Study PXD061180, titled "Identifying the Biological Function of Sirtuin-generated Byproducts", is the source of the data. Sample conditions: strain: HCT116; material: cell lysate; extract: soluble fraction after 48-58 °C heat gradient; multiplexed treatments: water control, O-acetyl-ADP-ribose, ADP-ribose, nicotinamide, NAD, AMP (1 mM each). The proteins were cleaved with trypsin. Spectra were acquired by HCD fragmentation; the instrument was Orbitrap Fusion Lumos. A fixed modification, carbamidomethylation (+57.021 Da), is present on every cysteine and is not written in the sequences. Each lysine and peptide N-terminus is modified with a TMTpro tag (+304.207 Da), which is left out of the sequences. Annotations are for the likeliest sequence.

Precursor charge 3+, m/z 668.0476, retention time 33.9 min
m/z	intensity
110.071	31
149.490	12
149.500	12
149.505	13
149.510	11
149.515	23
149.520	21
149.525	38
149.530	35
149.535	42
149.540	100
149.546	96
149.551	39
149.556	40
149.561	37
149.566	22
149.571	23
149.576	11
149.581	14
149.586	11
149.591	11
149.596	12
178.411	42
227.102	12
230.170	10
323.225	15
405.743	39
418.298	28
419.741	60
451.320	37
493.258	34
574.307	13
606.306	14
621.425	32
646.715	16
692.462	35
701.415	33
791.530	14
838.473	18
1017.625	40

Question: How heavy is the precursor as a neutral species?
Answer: Evaluating 3 × (m/z − 1.00728) gives 2001.121 Da.

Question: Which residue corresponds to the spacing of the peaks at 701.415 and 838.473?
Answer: Spacing 137.058 -> histidine (H), residue mass 137.059.

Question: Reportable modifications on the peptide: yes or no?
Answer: Yes, the peptide carries oxidation on M6.

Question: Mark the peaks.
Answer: y1 451.32, y3 621.43, y4 692.46, y5 791.53, y7 1017.63, b1 418.30, b4 701.42, b5 838.47, b5²⁺ 419.74, b6²⁺ 493.26, b8²⁺ 606.31, p-CH4SO³⁺ 646.72, H immonium 110.07

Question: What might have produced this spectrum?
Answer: LPEGHM[Oxidation]PEVAGLK
Est. probability: 99%

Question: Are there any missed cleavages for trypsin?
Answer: No, none.

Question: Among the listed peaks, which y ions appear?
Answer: y1, y3, y4, y5 and y7.

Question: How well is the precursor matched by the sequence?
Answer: Calculated m/z: 668.0478; error: -0.2 ppm.